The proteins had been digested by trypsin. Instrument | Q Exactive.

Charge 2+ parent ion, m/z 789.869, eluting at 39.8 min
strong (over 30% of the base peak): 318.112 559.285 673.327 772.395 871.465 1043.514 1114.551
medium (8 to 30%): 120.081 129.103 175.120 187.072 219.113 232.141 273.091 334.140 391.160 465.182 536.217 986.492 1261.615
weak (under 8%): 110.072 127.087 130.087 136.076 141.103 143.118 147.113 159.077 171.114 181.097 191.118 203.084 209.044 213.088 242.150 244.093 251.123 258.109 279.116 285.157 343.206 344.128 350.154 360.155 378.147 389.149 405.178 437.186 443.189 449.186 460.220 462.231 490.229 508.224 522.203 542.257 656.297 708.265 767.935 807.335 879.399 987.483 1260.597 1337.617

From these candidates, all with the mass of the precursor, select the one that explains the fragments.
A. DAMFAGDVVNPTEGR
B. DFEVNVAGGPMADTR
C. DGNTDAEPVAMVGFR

Option: A; peptide: DAMFAGDVVNPTEGR.

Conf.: near certain
Interpreted peaks: 120.081 -> imm(F); 159.077 -> a2; 175.120 -> y1; 187.072 -> b2; 191.118 -> int(FA-CO); 203.084 -> int(AM); 219.113 -> int(FA); 232.141 -> y2; 244.093 -> int(AGD); 251.123 -> int(MF-CO); 279.116 -> int(MF); 318.112 -> b3; 350.154 -> int(AMF); 391.160 -> int(FAGD); 437.186 -> a4; 462.231 -> y4; 465.182 -> b4; 508.224 -> a5; 536.217 -> b5; 542.257 -> y5-NH3; 559.285 -> y5; 656.297 -> y6-NH3; 673.327 -> y6; 708.265 -> b7; 772.395 -> y7; 807.335 -> b8; 871.465 -> y8; 986.492 -> y9; 1043.514 -> y10; 1114.551 -> y11; 1261.615 -> y12